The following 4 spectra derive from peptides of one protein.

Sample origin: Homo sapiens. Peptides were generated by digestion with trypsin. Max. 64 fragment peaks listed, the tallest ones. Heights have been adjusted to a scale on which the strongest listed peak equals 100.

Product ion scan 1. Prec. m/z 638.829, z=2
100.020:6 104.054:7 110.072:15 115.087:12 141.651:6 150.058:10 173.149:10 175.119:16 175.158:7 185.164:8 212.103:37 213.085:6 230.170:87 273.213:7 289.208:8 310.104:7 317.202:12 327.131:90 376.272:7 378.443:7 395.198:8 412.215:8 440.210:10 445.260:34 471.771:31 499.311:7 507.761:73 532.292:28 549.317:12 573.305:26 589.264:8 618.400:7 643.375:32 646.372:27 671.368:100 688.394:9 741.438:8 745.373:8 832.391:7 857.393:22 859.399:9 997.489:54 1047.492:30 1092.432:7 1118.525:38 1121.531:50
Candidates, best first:
- [TMT6plex]-SQSRPNDIM: 0.98
Peak annotations:
100.020 6 ?
104.054 7 Imm-M
110.072 15 ?
115.087 12 ?
141.651 6 ?
150.058 10 y1
173.149 10 ?
175.119 16 ?
175.158 7 ?
185.164 8 ?
212.103 37 ?
213.085 6 ?
230.170 87 tag ion
273.213 7 ?
289.208 8 a1
310.104 7 ?
317.202 12 b1
327.131 90 int(PND)
376.272 7 ?
378.443 7 ?
395.198 8 ?
412.215 8 ?
440.210 10 int(PNDI)
445.260 34 b2
471.771 31 ?
499.311 7 ?
507.761 73 b7^2
532.292 28 b3
549.317 12 ?
573.305 26 ?
589.264 8 y5
618.400 7 ?
643.375 32 ?
646.372 27 ?
671.368 100 b4-NH3
688.394 9 b4
741.438 8 ?
745.373 8 ?
832.391 7 y7
857.393 22 ?
859.399 9 ?
997.489 54 b7-NH3
1047.492 30 ?
1092.432 7 ?
1118.525 38 ?
1121.531 50 ?

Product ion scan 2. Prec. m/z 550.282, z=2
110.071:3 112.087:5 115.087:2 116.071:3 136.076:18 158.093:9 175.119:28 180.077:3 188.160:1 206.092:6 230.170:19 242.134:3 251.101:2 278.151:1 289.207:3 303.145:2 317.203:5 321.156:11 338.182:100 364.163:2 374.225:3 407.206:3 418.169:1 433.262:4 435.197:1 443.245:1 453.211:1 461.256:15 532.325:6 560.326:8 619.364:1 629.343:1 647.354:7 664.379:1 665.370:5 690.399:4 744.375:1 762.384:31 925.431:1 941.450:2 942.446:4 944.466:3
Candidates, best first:
- [TMT6plex]-SGSVSN[Deamidated]YR: 0.99
Peak annotations:
110.071 3 ?
112.087 5 Imm-R-NH3
115.087 2 ?
116.071 3 ?
136.076 18 Imm-Y
158.093 9 y1-NH3
175.119 28 y1
180.077 3 ?
188.160 1 ?
206.092 6 ?
230.170 19 tag ion
242.134 3 ?
251.101 2 ?
278.151 1 ?
289.207 3 a1
303.145 2 ?
317.203 5 b1
321.156 11 y2-NH3
338.182 100 y2
364.163 2 ?
374.225 3 b2
407.206 3 ?
418.169 1 ?
433.262 4 a3
435.197 1 y3-H2O
443.245 1 b3-H2O
453.211 1 y3
461.256 15 b3
532.325 6 ?
560.326 8 b4
619.364 1 a5
629.343 1 b5-H2O
647.354 7 b5
664.379 1 ?
665.370 5 ?
690.399 4 ?
744.375 1 b6-H2O
762.384 31 b6
925.431 1 ?
941.450 2 ?
942.446 4 ?
944.466 3 ?

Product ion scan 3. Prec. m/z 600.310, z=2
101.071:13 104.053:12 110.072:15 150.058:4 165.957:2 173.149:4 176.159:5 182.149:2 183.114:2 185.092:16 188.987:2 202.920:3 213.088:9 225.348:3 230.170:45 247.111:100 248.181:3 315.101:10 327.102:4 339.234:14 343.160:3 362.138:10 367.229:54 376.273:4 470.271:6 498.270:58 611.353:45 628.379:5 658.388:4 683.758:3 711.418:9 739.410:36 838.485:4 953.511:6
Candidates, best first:
- [TMT6plex]-HMLQVDPM: 0.99
Peak annotations:
101.071 13 Imm-Q
104.053 12 Imm-M
110.072 15 Imm-H
150.058 4 y1
165.957 2 ?
173.149 4 ?
176.159 5 ?
182.149 2 ?
183.114 2 ?
185.092 16 int(DP-CO)
188.987 2 ?
202.920 3 ?
213.088 9 int(DP)
225.348 3 ?
230.170 45 tag ion
247.111 100 y2
248.181 3 ?
315.101 10 ?
327.102 4 ?
339.234 14 a1
343.160 3 int(QVD)
362.138 10 y3
367.229 54 b1
376.273 4 ?
470.271 6 a2
498.270 58 b2
611.353 45 b3
628.379 5 ?
658.388 4 ?
683.758 3 ?
711.418 9 a4
739.410 36 b4
838.485 4 b5
953.511 6 b6

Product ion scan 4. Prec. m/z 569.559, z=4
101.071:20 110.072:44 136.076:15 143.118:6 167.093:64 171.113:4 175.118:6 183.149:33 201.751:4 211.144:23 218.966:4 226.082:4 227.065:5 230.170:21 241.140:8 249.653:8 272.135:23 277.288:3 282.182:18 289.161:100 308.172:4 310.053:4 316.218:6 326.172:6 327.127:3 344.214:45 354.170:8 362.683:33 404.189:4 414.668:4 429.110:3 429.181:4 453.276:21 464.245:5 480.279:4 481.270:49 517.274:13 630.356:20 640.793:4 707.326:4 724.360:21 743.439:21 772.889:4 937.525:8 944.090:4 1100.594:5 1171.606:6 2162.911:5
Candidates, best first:
- [TMT6plex]-NHQDPLAVAYH[Carbamidomethyl]LIIDNR: 0.90
Peak annotations:
101.071 20 Imm-Q
110.072 44 Imm-H
136.076 15 Imm-Y
143.118 6 int(AV-CO)
167.093 64 ?
171.113 4 int(AV)
175.118 6 y1
183.149 33 int(PL-CO)
201.751 4 ?
211.144 23 int(PL)
218.966 4 ?
226.082 4 ?
227.065 5 ?
230.170 21 tag ion
241.140 8 b2^2
249.653 8 ?
272.135 23 y2-NH3
277.288 3 ?
282.182 18 int(PLA)
289.161 100 y2
308.172 4 int(H[Carbamidomethyl]L)
310.053 4 ?
316.218 6 a1
326.172 6 int(DPL)
327.127 3 ?
344.214 45 b1
354.170 8 b4-NH3^2
362.683 33 b4^2
404.189 4 y3
414.668 4 ?
429.110 3 ?
429.181 4 ?
453.276 21 a2
464.245 5 b2-NH3
480.279 4 ?
481.270 49 b2
517.274 13 y4
630.356 20 y5
640.793 4 ?
707.326 4 b4-NH3
724.360 21 b4
743.439 21 y6
772.889 4 ?
937.525 8 y7
944.090 4 ?
1100.594 5 y8
1171.606 6 y9
2162.911 5 ?

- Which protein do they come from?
  5'-AMP-activated protein kinase catalytic subunit alpha-1 (PRKAA1, Q13131).

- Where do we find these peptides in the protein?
  HMLQVDPM (258-265), NHQDPLAVAYHLIIDNR (326-342), SQSRPNDIM (413-421), SGSVSNYR (494-501).

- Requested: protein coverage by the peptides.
  The peptides cover 42 of the 559 residues, i.e. 8%.